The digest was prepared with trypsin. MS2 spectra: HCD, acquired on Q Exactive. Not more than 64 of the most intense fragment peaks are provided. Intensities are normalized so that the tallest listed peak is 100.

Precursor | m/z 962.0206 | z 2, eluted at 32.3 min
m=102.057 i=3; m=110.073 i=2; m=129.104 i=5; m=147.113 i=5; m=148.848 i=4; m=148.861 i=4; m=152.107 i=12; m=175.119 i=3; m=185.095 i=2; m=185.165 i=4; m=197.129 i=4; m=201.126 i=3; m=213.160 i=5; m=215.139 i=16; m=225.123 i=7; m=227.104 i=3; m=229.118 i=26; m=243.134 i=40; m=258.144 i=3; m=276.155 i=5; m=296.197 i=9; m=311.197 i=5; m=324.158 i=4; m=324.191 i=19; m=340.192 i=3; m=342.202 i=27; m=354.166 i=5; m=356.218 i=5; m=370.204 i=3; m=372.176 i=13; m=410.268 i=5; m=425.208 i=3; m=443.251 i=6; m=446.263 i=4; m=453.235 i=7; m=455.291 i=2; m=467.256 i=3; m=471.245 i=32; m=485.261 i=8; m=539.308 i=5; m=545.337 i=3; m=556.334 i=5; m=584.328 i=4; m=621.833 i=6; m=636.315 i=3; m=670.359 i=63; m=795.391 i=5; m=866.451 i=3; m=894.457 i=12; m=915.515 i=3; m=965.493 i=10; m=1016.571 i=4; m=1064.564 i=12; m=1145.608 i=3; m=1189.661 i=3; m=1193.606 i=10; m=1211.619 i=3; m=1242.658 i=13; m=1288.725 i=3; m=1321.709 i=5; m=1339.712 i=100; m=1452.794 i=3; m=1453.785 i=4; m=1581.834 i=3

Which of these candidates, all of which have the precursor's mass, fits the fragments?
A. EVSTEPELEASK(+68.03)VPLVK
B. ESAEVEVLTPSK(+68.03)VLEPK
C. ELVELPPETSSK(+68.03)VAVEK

C, i.e. ELVELPPETSSK(+68.03)VAVEK. Matched fragment ions of the b and y series: 3 for A, 1 for B and 16 for C.

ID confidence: secure, 99%
Assigned peaks: 102.057 a1; 147.113 y1; 185.165 int. LV-CO; 213.160 int. LV; 215.139 a2; 225.123 b2-H2O; 227.104 int. PE; 229.118 int. VE; 243.134 b2; 258.144 y2-H2O; 276.155 y2; 296.197 int. K(+68.03)V; 324.158 int. PPE; 324.191 b3-H2O; 342.202 b3; 443.251 a4; 446.263 y4; 453.235 b4-H2O; 471.245 b4; 556.334 a5; 584.328 b5; 621.833 y11++; 670.359 y12++; 915.515 y8; 1016.571 y9; 1145.608 y10; 1242.658 y11; 1321.709 y12-H2O; 1339.712 y12; 1452.794 y13; 1581.834 y14